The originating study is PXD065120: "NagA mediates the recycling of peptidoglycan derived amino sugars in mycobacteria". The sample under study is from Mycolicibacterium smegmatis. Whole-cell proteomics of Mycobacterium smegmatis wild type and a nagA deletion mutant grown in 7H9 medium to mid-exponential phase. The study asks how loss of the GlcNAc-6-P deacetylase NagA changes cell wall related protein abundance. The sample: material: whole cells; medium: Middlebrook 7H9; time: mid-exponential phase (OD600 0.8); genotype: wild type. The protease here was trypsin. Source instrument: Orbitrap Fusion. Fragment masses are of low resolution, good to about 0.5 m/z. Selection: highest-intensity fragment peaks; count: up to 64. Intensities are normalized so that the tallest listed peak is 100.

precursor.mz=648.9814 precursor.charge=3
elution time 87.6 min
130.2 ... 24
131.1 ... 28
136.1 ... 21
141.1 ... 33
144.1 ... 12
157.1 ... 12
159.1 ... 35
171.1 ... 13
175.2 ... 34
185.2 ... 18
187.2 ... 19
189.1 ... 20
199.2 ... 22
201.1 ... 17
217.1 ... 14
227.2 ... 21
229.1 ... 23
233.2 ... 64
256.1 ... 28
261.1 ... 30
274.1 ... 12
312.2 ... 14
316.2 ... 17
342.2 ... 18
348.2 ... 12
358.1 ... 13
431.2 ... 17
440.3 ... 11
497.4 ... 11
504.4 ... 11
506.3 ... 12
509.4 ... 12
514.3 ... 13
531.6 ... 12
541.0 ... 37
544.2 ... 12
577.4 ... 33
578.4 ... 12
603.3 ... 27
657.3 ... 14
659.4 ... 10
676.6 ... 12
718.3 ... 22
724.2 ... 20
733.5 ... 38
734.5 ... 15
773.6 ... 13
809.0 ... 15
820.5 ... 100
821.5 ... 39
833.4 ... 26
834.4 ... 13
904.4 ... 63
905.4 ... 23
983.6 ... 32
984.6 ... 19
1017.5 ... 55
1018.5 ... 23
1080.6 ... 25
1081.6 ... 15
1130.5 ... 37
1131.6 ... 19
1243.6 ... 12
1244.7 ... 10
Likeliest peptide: GTDAEDLLLLADDYQHR
Probability: 0.99
Modified residues: none; Molecular formula: C83H129N23O31; Error: -0.1 ppm; Intensity explained: 38%; Bonds covered: 12 of 16; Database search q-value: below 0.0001; Order taken from the database: G1-T2, A4-L7
Explained peaks:
m/z 131.1: a2
m/z 136.1: imm. Y
m/z 141.1: b2-H2O
m/z 159.1: b2
m/z 175.2: y1
m/z 256.1: b3-H2O
m/z 274.1: b3
m/z 312.2: y2
m/z 440.3: y3
m/z 509.4: y8²⁺
m/z 603.3: y4
m/z 718.3: y5
m/z 833.4: y6
m/z 834.4: y6 iso1
m/z 904.4: y7
m/z 905.4: y7 iso1
m/z 1017.5: y8
m/z 1018.5: y8 iso1
m/z 1130.5: y9
m/z 1131.6: y9 iso1
m/z 1243.6: y10
m/z 1244.7: y10 iso1